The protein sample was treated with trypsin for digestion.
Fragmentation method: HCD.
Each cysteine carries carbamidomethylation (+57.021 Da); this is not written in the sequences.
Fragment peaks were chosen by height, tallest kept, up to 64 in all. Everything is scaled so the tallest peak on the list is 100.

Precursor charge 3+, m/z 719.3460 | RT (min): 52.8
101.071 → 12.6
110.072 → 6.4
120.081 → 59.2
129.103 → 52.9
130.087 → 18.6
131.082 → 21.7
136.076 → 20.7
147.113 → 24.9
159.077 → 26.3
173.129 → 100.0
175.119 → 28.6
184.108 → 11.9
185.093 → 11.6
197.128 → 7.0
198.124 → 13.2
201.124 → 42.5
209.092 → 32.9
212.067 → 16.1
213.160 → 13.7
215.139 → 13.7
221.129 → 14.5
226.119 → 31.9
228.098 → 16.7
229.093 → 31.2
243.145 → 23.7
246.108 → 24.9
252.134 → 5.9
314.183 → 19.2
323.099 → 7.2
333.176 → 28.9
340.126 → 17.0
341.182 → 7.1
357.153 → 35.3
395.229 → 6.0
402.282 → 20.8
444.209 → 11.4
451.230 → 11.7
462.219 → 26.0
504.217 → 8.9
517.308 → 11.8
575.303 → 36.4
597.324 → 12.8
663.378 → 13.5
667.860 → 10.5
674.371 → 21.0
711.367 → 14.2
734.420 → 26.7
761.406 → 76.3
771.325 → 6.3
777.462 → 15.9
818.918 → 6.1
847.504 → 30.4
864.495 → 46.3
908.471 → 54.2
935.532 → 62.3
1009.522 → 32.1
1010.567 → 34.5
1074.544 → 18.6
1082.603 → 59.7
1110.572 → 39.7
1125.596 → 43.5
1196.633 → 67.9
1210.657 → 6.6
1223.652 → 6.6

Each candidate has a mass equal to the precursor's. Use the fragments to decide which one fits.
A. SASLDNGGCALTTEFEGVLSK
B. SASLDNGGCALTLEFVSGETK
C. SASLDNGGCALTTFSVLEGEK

The answer is C. b and y ions matched in the spectrum: 7 for A, 6 for B and 12 for C.

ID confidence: firm
Fragment assignments:
mz,ion
120.081,F immonium
129.103,y1-H2O
130.087,y1-NH3
131.082,a2
147.113,y1
159.077,b2
228.098,b3-H2O
229.093,int(NGG)
246.108,b3
333.176,y3
341.182,b4-H2O
444.209,y4-H2O
462.219,y4
575.303,y5
674.371,y6
761.406,y7
908.471,y8
1009.522,y9
1110.572,y10
1223.652,y11